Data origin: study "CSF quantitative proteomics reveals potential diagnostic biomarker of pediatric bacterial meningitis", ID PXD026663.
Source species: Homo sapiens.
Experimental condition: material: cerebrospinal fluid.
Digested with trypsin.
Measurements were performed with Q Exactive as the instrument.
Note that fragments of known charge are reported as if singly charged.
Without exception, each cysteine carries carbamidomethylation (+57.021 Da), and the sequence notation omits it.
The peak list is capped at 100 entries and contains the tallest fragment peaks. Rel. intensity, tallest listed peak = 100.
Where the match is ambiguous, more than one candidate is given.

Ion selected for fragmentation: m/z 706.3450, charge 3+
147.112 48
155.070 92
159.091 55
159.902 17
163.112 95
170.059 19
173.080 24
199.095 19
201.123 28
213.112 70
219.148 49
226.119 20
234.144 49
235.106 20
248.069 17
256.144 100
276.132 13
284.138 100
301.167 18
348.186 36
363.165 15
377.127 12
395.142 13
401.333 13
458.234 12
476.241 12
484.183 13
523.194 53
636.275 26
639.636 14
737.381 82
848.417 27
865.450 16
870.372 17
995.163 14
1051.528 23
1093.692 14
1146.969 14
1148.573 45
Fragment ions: 737.381 y7, 159.091 imm W, 523.194 b4, 234.144 y2, 147.112 y1, 1148.573 y10, 848.417 y8-NH3, 636.275 b5, 1051.528 y9, 248.069 b2, 870.372 b7, 865.450 y8, 363.165 int(SFQ), 395.142 b3, 377.127 b3-H2O
Candidates, best first:
#1 CSFQIYAVPWQGTMTLSK | confident
Mods: only the fixed ones | Elemental formula: C96H145N23O27S2 | Calculated monoisotopic mass: 2116.0122 Da | Matched intensity: 38% | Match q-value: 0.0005 | From protein: Cystatin-C (CST3, P01034) | Organism: Homo sapiens | Measured neutral mass: 2116.013 Da | Specificity: one end was not made by the enzyme